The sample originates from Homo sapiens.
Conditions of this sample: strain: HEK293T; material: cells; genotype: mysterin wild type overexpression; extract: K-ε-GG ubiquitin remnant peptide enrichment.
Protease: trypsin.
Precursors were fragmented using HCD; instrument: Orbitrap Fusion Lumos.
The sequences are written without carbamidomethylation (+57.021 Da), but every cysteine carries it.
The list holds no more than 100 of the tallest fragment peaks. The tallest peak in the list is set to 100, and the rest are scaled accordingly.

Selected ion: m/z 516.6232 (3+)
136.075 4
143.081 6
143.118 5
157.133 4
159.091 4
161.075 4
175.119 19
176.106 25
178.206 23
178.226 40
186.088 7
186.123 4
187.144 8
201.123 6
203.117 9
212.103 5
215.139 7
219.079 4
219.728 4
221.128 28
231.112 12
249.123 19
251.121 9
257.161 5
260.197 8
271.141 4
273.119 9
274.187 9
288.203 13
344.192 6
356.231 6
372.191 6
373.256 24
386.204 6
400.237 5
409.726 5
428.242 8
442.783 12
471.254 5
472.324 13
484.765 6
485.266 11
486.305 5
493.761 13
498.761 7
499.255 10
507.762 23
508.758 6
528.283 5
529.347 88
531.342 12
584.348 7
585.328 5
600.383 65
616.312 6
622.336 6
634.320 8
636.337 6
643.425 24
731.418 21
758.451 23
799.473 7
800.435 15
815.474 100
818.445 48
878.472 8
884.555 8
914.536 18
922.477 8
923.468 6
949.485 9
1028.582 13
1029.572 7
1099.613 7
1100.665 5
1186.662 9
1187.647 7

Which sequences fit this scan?
FTLSANVGDLK[GG]LR [0.99]

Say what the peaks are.
175.119 [y1]; 288.203 [y2]; 643.425 [y4]; 758.451 [y5]; 815.474 [y6]; 914.536 [y7]; 1028.582 [y8]; 1099.613 [y9]; 1186.662 [y10]; 249.123 [b2]; 634.320 [b6]; 257.161 [y3-NH3^2]; 231.112 [b2-H2O]; 344.192 [b3-H2O]; 616.312 [b6-H2O]; 221.128 [a2]; 271.141 [NVG internal]; 273.119 [SAN internal]; 386.204 [LSAN internal]; 471.254 [DLK[GG] internal]